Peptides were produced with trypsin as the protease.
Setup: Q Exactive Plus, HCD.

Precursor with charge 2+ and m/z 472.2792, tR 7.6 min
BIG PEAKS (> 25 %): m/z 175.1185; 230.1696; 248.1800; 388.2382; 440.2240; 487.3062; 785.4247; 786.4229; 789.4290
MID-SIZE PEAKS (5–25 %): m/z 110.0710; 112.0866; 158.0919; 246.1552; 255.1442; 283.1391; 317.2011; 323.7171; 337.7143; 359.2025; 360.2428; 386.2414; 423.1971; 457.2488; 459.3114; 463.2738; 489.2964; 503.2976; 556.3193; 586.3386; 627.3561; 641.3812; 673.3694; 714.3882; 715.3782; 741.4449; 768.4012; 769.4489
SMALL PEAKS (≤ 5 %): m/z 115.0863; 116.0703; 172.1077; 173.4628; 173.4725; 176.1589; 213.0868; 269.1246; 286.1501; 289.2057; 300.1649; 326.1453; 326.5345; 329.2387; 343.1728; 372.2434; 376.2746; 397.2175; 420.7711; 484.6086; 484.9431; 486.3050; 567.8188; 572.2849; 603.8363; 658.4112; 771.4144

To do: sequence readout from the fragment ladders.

Precursor m/z 472.2792 at 2+ works out to 942.544 Da neutral mass.

y-ion series, C-terminus onward, starting at 19.018 (water plus a proton):
y1 175.1185: +156.1007 = R
y? 457.2488: +282.1303 = an open gap
y? 556.3193: +99.0705 = V
y? 627.3561: +71.0368 = A
Step from the final y ion to the whole peptide (MH+): 316.20 = S with the terminal +229.16

b ladder, read from the N-terminal end, beginning with a proton (1.007):
b1 317.2011: +316.1938 = S with the terminal +229.16
b2 388.2382: +71.0371 = A
b3 487.3062: +99.0680 = V
b5 641.3812: +154.0750 = a gap (could be G + P, in either order)
Delta mass, final b ion to full peptide (MH+ minus water): 284.16 = a gap (could be Q + R, in either order)

Given the precursor mass, the b ion at 641.3812 and the y ion at 175.1185 break bonds that are 128.06 apart: Q

Combined: [+229.1629]-SAV<154.0750>QR. These steps give only the mass of each gap.

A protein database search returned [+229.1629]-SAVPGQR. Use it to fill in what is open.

154.0750 = PG (calculated 154.074)
The peptide's calculated mass is 942.545 Da.

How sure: near certain, 99%
Peak annotations: 112.09 immonium R-NH3, 158.09 y1-NH3+, 175.12 y1+, 230.17 whole tag, 283.14 int(PGQ), 286.15 y2-NH3+, 289.21 a1+, 317.20 b1+, 343.17 y3-NH3+, 360.24 a2+, 388.24 b2+, 440.22 y4-NH3+, 457.25 y4+, 459.31 a3+, 463.27 parent-H2O++, 487.31 b3+, 556.32 y5+, 627.36 y6+, 641.38 b5+